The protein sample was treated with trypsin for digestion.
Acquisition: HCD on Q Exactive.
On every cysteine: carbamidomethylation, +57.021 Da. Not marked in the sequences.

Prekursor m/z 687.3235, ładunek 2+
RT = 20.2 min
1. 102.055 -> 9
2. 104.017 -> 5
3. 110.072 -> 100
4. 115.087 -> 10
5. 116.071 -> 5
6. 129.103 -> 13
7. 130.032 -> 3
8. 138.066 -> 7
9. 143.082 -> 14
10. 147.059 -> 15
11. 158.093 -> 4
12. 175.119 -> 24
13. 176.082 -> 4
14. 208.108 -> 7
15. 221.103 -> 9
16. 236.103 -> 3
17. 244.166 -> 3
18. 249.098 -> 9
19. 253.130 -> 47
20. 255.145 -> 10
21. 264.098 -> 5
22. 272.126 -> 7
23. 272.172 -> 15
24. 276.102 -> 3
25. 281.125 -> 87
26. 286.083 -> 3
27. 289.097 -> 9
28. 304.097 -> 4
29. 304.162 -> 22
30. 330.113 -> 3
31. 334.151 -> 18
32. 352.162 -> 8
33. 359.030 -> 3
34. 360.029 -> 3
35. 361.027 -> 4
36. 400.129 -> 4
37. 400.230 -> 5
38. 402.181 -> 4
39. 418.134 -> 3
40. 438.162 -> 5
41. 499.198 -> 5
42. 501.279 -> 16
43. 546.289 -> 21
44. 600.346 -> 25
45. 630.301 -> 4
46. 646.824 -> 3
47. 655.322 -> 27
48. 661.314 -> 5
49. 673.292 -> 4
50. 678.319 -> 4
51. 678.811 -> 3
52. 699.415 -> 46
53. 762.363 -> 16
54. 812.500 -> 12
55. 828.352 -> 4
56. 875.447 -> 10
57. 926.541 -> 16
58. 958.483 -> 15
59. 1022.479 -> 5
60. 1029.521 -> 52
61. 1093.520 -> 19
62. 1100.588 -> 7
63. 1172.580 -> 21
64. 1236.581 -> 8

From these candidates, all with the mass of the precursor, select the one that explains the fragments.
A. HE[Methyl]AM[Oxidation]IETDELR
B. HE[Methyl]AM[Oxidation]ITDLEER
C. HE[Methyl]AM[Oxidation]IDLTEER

B (HE[Methyl]AM[Oxidation]ITDLEER). Totals of matched b and y ions: 9 for A, 13 for B and 10 for C.

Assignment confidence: probable, 90%
Fragment assignments:
102.055 imm. E
110.072 imm. H
158.093 y1-NH3
175.119 y1
253.130 a2
281.125 b2
304.162 y2
334.151 b3-H2O
352.162 b3
499.198 b4
546.289 y4
655.322 precursor-CH4SO++
661.314 y5
678.319 precursor-H2O++
678.811 precursor-NH3++
762.363 y6
828.352 b7
875.447 y7
958.483 y8-CH4SO
1022.479 y8
1029.521 y9-CH4SO
1093.520 y9
1172.580 y10-CH4SO
1236.581 y10